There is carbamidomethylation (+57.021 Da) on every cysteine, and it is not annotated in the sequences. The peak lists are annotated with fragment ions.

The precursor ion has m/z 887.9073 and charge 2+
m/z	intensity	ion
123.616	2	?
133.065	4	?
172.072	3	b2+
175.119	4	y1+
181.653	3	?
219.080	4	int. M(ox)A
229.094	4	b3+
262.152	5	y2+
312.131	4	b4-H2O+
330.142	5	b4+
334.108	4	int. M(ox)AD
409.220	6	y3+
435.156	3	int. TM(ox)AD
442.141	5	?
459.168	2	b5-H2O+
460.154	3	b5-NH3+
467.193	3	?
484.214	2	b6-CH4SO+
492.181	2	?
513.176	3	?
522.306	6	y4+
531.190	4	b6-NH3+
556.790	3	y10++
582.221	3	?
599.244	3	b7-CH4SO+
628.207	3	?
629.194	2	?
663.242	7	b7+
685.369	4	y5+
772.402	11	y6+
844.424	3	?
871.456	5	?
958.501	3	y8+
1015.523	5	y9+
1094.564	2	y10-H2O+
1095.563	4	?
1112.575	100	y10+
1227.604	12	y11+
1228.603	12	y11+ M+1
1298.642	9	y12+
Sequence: NGGTM(ox)ADPGSVSYLFSR [99%]
Modifications: oxidation on M5 | Chemical formula: C75H115N21O27S | Mass error: +0.5 ppm | Bond coverage: 14 of 16 | Protein: Probable transcriptional regulatory protein Rv2603c (Rv2603c, P9WGA5) | Residues: 121-137 | Neutral mass: 1773.800 Da

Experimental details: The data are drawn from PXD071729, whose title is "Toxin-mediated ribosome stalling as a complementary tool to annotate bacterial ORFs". organism=Mycobacterium tuberculosis H37Rv. Protease: trypsin. Instrument: Orbitrap Eclipse.